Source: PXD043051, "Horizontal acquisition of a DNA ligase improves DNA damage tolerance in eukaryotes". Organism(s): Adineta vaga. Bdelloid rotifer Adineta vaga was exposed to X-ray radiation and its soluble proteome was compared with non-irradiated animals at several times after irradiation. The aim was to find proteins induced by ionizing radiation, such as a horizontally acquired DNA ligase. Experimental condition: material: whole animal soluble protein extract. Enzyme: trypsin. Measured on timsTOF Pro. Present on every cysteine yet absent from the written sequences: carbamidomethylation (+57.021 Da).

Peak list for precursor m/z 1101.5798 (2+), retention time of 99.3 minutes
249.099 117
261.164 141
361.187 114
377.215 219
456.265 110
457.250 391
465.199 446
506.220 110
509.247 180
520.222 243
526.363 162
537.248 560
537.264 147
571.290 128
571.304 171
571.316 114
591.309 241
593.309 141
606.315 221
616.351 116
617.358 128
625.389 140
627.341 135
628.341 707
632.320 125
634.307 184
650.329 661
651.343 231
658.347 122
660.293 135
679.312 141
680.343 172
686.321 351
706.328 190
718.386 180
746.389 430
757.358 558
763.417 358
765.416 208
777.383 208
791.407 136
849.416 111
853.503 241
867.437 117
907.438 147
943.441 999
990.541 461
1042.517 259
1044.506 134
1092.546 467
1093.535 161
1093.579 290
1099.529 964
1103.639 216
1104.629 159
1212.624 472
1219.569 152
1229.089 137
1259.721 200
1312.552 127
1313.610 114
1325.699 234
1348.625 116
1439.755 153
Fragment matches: {"int. LGVW": 456.265, "y4": 457.250, "b5-NH3": 520.222, "b5": 537.248, "y5": 571.290, "b6-H2O": 632.320, "b6": 650.329, "y6": 686.321, "b7-NH3": 746.389, "y7": 757.358, "b7": 763.417, "y8": 943.441, "b9": 990.541, "y9": 1042.517, "y10": 1099.529, "b10": 1103.639, "y11": 1212.624, "b12": 1259.721, "y12": 1325.699, "y13": 1439.755}
Best candidate: FAGNFLINLLGVWADNGPQR
P(correct): 50%
Close rivals: FAGNFIINLLGVWADNGPQR 50%
Leucine and isoleucine cannot be told apart here.